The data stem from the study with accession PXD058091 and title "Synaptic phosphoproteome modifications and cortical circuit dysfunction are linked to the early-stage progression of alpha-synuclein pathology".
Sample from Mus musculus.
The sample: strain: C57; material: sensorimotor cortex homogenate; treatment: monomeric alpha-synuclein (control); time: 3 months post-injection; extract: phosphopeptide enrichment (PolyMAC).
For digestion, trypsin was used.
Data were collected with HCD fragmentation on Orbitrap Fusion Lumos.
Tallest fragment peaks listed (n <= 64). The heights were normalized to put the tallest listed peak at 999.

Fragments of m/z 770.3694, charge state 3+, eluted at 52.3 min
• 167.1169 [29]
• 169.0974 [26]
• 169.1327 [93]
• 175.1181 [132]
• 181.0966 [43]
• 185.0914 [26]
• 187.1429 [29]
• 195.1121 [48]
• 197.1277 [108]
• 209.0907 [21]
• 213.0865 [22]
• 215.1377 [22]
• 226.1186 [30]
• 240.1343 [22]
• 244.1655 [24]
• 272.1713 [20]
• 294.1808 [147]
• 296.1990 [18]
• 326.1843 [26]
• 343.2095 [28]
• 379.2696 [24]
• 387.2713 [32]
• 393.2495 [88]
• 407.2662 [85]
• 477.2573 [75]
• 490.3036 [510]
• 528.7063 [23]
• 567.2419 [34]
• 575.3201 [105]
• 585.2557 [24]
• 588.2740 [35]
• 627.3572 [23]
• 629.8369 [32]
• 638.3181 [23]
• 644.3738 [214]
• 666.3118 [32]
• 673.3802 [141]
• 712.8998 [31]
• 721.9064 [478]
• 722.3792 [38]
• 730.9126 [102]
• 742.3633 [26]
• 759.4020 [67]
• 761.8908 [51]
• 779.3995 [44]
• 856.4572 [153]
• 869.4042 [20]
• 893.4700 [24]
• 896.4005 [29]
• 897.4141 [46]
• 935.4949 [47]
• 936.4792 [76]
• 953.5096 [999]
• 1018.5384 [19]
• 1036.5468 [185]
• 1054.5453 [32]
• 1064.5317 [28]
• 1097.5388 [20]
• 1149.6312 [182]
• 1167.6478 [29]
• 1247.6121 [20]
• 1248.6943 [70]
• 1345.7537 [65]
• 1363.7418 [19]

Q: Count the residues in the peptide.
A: Residue count: 18.

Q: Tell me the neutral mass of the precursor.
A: Evaluating 3 × (m/z − 1.00728) gives 2308.086 Da.

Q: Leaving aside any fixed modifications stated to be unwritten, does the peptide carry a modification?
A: Yes, list phosphorylation on T3 and phosphorylation on T10.

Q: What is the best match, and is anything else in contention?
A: FFT(ph)RHPPVLT(ph)PPDQEVIR
Assignment confidence: near certain, 99%

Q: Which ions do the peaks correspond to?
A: 953.51 [y8] | 721.91 [y13-H3PO4++] | 644.37 [y5] | 1036.55 [y9-H3PO4] | 1149.63 [y10-H3PO4] | 856.46 [y7] | 294.18 [int PPV] | 673.38 [y12-H3PO4++] | 175.12 [y1] | 197.13 [int PV] | 575.32 [y10-H3PO4++] | 169.13 [int PV-CO] | 407.27 [int PPVL] | 936.48 [y8-NH3] | 477.26 [y8++] | 1248.69 [y11-H3PO4] | 759.40 [y6] | 1345.75 [y12-H3PO4] | 761.89 [y13-H2O++] | 195.11 [int PP] | 935.49 [y8-H2O] | 722.38 [y12++] | 567.24 [int PPDQE] | 666.31 [int PPDQEV] | 387.27 [y3] | 167.12 [int PP-CO] | 185.09 [int PD-CO] | 627.36 [y5-NH3] | 213.09 [int PD] | 1247.61 [y10]